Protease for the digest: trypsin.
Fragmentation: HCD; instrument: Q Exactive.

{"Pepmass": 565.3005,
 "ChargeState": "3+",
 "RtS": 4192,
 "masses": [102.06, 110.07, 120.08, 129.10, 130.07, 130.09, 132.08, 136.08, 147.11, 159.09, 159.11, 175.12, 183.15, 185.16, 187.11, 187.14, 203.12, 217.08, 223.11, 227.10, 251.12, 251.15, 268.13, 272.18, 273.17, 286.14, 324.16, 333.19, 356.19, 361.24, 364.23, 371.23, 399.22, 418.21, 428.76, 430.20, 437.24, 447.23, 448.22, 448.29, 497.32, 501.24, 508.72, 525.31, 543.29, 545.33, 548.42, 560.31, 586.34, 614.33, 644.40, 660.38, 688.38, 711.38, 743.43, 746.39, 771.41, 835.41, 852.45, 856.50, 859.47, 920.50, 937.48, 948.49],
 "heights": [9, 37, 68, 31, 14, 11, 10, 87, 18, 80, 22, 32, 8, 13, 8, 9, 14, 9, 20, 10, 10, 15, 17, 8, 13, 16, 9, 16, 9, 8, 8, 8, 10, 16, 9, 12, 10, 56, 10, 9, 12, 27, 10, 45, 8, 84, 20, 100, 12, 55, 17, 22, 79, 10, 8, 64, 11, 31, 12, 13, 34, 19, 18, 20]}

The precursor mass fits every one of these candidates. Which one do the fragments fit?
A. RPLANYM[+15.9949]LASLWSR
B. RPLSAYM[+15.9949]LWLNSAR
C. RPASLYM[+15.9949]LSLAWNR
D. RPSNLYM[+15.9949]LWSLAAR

The answer is B, RPLSAYM[+15.9949]LWLNSAR.

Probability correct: 99%
Assignments: {"136.08": "immonium Y", "159.09": "immonium W", "175.12": "y1", "333.19": "y3", "418.21": "b7++", "430.20": "y4-NH3", "447.23": "y4", "497.32": "a5", "501.24": "internal WLNS", "525.31": "b5", "543.29": "y5-NH3", "560.31": "y5", "660.38": "a6", "688.38": "b6", "746.39": "y6", "771.41": "b7-CH4SO", "835.41": "b7", "859.47": "y7", "920.50": "a8", "948.49": "b8"}